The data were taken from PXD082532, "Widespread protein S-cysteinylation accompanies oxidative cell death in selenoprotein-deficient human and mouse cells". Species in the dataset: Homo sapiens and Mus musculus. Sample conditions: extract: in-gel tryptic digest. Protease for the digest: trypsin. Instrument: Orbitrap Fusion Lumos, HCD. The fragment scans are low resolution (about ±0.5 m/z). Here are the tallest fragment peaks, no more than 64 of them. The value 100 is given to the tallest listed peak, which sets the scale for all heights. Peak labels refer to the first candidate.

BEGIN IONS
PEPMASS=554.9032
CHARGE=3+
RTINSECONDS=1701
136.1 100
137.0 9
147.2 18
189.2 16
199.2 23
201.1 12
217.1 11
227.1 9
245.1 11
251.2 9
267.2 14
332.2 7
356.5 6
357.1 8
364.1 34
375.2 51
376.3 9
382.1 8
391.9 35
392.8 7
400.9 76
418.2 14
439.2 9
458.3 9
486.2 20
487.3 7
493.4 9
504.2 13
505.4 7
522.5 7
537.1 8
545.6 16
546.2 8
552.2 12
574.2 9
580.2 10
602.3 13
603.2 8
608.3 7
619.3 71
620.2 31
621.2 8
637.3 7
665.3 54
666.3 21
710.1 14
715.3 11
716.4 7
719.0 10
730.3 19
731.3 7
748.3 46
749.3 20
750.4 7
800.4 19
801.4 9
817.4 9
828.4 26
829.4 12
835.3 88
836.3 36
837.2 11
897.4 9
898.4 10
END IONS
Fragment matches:
- 147.2: y1
- 375.2: y2
- 504.2: y3
- 619.3: y4
- 748.3: y5
- 835.3: y6
- 418.2: y6++
- 719.0: y11++
- 227.1: b2
- 364.1: b3
- 493.4: b4
- 608.3: b5
- 665.3: b6
- 828.4: b7
- 458.3: b8++
- 357.1: y2-H2O
- 602.3: y4-NH3
- 730.3: y5-H2O
- 817.4: y6-H2O
- 199.2: a2
- 136.1: imm(Y)
- 376.3: y2 iso1
- 620.2: y4 iso1
- 666.3: b6 iso1
- 749.3: y5 iso1
- 829.4: b7 iso1
- 836.3: y6 iso1
Possible sequences:
1) IIHEDGYSEDEC(+125.05)K [0.99]
PTMs: N-ethylmaleimide on C12
Chemical formula: C70H103N17O28S
Calculated monoisotopic mass: 1661.6879 Da
Explained intensity: 62%
Cleavages seen: 11 of 12
Observed mass: 1661.688 Da
Order taken from the database: none